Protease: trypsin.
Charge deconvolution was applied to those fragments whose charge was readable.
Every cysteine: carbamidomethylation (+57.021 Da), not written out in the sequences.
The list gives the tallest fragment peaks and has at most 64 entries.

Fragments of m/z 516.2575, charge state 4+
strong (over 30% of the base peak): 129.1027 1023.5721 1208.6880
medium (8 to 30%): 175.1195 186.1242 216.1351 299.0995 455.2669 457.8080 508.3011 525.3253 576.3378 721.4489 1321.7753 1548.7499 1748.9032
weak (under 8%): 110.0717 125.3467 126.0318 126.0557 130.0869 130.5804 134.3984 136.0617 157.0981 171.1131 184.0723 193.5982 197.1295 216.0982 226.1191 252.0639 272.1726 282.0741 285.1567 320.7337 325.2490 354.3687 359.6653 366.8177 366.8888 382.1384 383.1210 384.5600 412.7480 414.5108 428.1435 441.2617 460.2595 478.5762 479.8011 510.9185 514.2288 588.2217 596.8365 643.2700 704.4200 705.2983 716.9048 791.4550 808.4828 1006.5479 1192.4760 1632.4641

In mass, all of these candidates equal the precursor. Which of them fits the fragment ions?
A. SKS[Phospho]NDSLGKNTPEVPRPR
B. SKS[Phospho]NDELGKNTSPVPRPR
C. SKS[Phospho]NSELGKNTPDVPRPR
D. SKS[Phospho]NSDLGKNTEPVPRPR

B

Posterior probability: 0.95
Assigned peaks:
171.1131  internal LG
175.1195  y1
186.1242  internal GK
197.1295  internal PV
216.0982  internal NT
216.1351  b2
272.1726  y2
285.1567  b3-H3PO4
384.5600  y10(3+)
441.2617  y12(3+)
455.2669  y8(2+)
508.3011  y4-NH3
514.2288  b5-H3PO4
525.3253  y4
576.3378  y10(2+)
643.2700  b6-H3PO4
704.4200  y6-NH3
716.9048  y13-H2O(2+)
721.4489  y6
791.4550  y7-NH3
808.4828  y7
1006.5479  y9-NH3
1023.5721  y9
1208.6880  y11
1321.7753  y12
1748.9032  y16-H3PO4